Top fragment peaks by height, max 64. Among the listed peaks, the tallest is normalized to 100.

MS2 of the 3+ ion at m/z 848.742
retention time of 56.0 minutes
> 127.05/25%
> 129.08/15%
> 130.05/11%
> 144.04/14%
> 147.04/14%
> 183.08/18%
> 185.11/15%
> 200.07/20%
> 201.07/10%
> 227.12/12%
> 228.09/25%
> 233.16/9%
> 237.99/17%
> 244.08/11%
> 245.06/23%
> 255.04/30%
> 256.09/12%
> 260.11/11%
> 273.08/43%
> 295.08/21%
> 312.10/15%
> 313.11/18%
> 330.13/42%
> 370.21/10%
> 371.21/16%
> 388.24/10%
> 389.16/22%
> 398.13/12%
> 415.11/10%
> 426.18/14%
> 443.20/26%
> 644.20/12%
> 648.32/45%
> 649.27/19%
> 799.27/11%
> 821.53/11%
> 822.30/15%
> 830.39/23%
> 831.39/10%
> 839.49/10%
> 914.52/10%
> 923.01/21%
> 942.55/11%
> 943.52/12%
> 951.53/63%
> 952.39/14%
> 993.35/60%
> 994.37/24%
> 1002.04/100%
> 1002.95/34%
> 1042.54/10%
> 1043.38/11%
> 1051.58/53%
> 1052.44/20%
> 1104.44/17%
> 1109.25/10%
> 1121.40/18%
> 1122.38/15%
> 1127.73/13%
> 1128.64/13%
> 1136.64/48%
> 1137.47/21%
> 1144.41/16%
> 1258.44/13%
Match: [+57.0215]-NTGLVTGGQWNTHQGC[+57.0215]QPYQIK
How sure: toss-up, 50%
Identified fragments:
- 1002.04: y17++
- 951.53: y16++
- 993.35: y8
- 1051.58: y18++
- 1136.64: y20++
- 648.32: y5
- 273.08: b2
- 330.13: b3
- 255.04: b2-H2O
- 443.20: b4
- 994.37: y8 isotope
- 830.39: y13++
- 245.06: a2
- 923.01: y15++
- 649.27: y5 isotope
- 1121.40: y9
- 313.11: b3-NH3
- 1104.44: y9-NH3
- 371.21: y3-NH3
- 312.10: b3-H2O
- 129.08: y1-H2O
- 1122.38: y9 isotope
- 426.18: b4-NH3
- 144.04: a1
- 147.04: y1
- 1258.44: y10
- 260.11: y2
- 942.55: y16-H2O++
- 821.53: y13-H2O++
- 370.21: y3-H2O
- 388.24: y3

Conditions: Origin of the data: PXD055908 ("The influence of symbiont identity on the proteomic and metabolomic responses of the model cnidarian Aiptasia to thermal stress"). Species sampled: Exaiptasia diaphana. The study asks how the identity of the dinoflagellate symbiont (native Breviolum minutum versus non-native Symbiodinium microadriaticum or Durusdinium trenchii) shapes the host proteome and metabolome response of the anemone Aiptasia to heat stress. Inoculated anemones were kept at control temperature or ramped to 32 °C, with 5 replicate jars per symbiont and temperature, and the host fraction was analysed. Conditions of this sample: material: host tissue fraction (symbionts removed). The proteins had been digested by trypsin. These are HCD spectra acquired on Orbitrap Fusion Lumos. The fragment scans are low resolution (about ±0.5 m/z).